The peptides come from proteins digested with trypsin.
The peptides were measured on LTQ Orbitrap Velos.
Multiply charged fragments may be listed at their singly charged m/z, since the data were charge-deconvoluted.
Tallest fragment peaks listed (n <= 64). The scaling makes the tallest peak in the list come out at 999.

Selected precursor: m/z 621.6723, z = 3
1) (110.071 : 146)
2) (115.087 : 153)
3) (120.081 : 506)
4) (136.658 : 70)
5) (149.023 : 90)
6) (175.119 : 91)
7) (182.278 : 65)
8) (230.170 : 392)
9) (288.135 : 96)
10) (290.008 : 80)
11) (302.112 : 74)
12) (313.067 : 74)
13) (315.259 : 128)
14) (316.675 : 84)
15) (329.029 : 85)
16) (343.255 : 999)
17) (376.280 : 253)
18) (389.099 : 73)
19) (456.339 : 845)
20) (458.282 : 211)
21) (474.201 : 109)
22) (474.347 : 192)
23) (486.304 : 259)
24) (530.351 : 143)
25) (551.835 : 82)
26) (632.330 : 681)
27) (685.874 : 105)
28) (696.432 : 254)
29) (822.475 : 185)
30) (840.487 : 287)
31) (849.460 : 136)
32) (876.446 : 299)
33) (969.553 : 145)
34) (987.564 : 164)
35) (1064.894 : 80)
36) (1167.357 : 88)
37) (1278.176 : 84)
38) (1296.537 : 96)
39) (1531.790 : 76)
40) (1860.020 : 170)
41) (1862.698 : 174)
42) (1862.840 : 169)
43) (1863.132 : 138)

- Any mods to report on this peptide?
  Yes, the peptide is modified: a TMT 6/10/11-plex tag on the N-terminus and propionamide on C3.

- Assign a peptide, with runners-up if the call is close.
  [TMT6plex]-LDC[Propionamide]PFFGSPIPTLR
ID confidence: secure, 99%

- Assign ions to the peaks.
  [(343.255, "b1+"), (632.330, "b3+"), (120.081, "immonium F"), (230.170, "whole tag"), (876.446, "b5+"), (840.487, "y8+"), (486.304, "y4+"), (458.282, "b2+"), (987.564, "y9+"), (969.553, "y9-H2O+"), (315.259, "a1+"), (175.119, "y1+")]

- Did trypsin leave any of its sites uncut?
  Count: 0.

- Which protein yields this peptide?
  Neurofascin (Nfasc, Q810U3), residues 450 to 463.

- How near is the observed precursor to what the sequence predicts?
  Error in ppm: -0.7 (calculated m/z 621.6727).

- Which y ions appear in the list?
  y1, y4, y8 and y9.